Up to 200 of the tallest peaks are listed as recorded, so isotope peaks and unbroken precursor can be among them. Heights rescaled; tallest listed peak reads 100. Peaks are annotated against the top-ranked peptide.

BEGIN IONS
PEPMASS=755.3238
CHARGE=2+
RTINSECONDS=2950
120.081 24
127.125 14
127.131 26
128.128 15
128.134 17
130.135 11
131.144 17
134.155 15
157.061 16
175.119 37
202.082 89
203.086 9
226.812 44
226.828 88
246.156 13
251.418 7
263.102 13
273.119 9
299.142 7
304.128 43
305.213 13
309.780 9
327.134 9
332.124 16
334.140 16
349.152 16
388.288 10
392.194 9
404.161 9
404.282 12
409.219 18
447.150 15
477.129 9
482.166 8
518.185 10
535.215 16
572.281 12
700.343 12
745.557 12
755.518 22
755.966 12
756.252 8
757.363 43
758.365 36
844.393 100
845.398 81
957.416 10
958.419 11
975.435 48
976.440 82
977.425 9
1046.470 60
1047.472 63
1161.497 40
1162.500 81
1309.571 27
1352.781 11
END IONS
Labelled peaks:
m/z 120.081: imm. F
m/z 127.125: tag reporter
m/z 127.131: tag reporter
m/z 128.128: tag reporter
m/z 128.134: tag reporter
m/z 130.135: tag reporter
m/z 131.144: tag reporter
m/z 134.155: tag reporter
m/z 175.119: y1
m/z 202.082: b2
m/z 203.086: AM internal
m/z 246.156: y2
m/z 263.102: FD internal
m/z 273.119: SGQ internal
m/z 327.134: YY internal
m/z 332.124: b3-NH3
m/z 334.140: FDA internal
m/z 349.152: b3
m/z 392.194: y3-NH3
m/z 404.161: MSGQ internal
m/z 409.219: y3
m/z 447.150: b4-NH3
m/z 518.185: b5-NH3
m/z 535.215: b5
m/z 572.281: y4
m/z 700.343: y5
m/z 757.363: y6
m/z 758.365: y6 isotope
m/z 844.393: y7
m/z 845.398: y7 isotope
m/z 957.416: y8-H2O
m/z 958.419: y8-H2O isotope
m/z 975.435: y8
m/z 1046.470: y9
m/z 1047.472: y9 isotope
m/z 1161.497: y10
Assignment: SNFDAMSGQYYAR (0.99)
Cleavages seen: 11 of 12
Precursor neutral mass: 1508.633 Da
Order not shown by the fragments: S1-N2

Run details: Protease used: trypsin. For these measurements the instrument was Orbitrap Fusion Lumos.